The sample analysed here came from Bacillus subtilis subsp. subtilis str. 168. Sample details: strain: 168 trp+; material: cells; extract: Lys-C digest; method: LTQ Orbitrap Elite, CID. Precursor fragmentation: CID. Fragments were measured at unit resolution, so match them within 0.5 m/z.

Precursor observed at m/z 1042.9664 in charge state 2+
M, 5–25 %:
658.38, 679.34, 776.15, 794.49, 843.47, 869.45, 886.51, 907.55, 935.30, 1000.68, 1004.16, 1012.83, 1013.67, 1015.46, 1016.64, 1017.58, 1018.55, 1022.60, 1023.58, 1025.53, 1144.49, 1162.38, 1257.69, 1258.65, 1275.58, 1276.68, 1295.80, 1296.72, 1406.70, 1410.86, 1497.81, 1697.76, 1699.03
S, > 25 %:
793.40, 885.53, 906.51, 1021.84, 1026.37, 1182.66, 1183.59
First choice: ESK(carb)SNSNLFEINC(cam)NEEK (30%); or (carb)-ESKSNSNLFEINC(cam)NEEK (5%); or something unlisted (65%)
The peaks do not settle the modification site.
Measured neutral mass: 2083.918 Da
Fragment matches under the best match: y5 = 679.34, y6 = 793.40, y7 = 906.51, y9 = 1182.66, y10 = 1295.80, y14 = 1697.76, y15++ = 935.30, b12 = 1406.70, y8-H2O = 1017.58, b6-H2O = 658.38, b8-H2O = 885.53, b11-NH3 = 1275.58, y6 13C = 794.49, y7 13C = 907.55, y9 13C = 1183.59, b11-NH3 13C = 1276.68, y10 13C = 1296.72